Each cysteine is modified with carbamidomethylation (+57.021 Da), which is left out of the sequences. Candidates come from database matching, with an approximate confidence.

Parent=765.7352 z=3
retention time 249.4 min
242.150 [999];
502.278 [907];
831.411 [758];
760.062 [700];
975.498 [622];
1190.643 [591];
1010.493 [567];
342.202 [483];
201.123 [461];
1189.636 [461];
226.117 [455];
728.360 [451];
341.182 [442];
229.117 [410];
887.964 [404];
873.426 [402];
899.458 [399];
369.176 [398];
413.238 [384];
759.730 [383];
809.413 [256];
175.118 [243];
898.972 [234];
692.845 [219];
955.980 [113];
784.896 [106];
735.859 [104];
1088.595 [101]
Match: QGSLLDLLASTSVHNAWPMVR
Confidence: 90%
Mods: none
Theoretical neutral mass: 2294.1841 Da
Precursor mass error: -0.2 ppm
Share of listed intensity explained: 45%
Bonds covered: 8 of 20
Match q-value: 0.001
Source protein: Probable malate:quinone oxidoreductase 3 (mqo3, Q88IS4)
Residues: 352-372
Taxon: Pseudomonas putida
Measured neutral mass: 2294.184 Da
Residues whose order the peaks leave open: Q1-L5, D6-L7, S10-V13, N15-W17, P18-V20
Assigned peaks: 175.118 [y1], 502.278 [y4], 873.426 [y7], 1010.493 [y8], 692.845 [y12 2+], 728.360 [y13 2+], 784.896 [y14 2+], 898.972 [y16 2+], 369.176 [b4-NH3], 759.730 [precursor-H2O 3+], 760.062 [precursor-NH3 3+], 342.202 [internal-LLD], 413.238 [internal-DLLA]

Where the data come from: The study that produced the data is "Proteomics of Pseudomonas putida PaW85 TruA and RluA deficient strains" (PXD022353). The sample was prepared from Pseudomonas putida KT2440. The sample: strain: PaW85 (KT2440 isogenic); material: whole cells; genotype: truA deletion; medium: M9 glucose + casamino acids; time: mid-log phase. Protein digestion was performed with trypsin. The measurements were made on LTQ Orbitrap XL.